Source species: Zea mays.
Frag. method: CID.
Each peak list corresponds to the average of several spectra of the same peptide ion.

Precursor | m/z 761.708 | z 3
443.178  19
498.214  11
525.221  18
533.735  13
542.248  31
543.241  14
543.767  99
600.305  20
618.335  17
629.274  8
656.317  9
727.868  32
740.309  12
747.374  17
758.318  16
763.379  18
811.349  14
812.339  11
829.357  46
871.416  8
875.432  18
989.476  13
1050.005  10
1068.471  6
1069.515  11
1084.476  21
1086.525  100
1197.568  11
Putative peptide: GQQEVSEAPSALPNQESADVVK (secure)
PTMs: none
Monoisotopic mass: 2282.1026 Da
Residues the ladder does not order: G1-E4, P9-A11, S17-K22
Marked peaks:
mz,ion
618.335,y6
747.374,y7 +E
875.432,y8 +Q
989.476,y9 +N
1086.525,y10 +P
543.767,y10++
600.305,y11++ +L
727.868,y14++ +PSA
763.379,y15++ +A
871.416,y17++ +SE
443.178,b4
542.248,b5 +V
629.274,b6 +S
758.318,b7 +E
829.357,b8 +A
1084.476,b11 +PSA
1197.568,b12 +L
1069.515,y10-NH3
525.221,b5-NH3
740.309,b7-H2O
811.349,b8-H2O
812.339,b8-NH3